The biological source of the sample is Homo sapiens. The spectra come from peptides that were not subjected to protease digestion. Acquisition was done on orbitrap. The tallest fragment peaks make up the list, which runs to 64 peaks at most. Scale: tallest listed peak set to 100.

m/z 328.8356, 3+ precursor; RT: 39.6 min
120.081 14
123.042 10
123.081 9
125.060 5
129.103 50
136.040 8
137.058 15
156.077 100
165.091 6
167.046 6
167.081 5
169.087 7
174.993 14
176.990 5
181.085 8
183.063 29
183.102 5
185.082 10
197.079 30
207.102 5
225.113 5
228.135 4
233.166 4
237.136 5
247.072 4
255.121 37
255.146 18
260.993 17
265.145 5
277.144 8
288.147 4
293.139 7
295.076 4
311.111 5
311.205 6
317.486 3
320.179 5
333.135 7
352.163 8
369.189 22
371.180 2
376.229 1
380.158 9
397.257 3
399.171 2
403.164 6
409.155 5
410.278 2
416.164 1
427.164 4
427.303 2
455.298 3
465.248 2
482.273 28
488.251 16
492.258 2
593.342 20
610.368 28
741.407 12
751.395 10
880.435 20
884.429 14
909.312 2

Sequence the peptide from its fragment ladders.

The neutral mass of the precursor (m/z 328.8356, 3+) is 983.485 Da.

We read the y series from the C-terminus, starting from water plus a proton (19.018):
y1 156.077: +137.059 = H
y2 255.146: +99.069 = V
y3 369.189: +114.043 = N
y4 482.273: +113.084 = L/I
y5 610.368: +128.095 = K
y6 741.407: +131.039 = M
Beyond the last y ion, up to the whole peptide (MH+): 243.09 = maybe D + Q, or E + N, or G + W; order not shown

Combined: [gap 243.09]MKLNVH. These steps give only the mass of each gap. Each L may be isoleucine.

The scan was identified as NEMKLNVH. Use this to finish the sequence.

- NE: calculated 243.086, observed 243.09
The peptide's calculated mass is 983.486 Da.

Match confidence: confident
What each peak is:
156.077 → y1
482.273 → y4
610.368 → y5
369.189 → y3
593.342 → y5-NH3
255.146 → y2
741.407 → y6
352.163 → y3-NH3
237.136 → y2-H2O
455.298 → int KLNV
465.248 → y4-NH3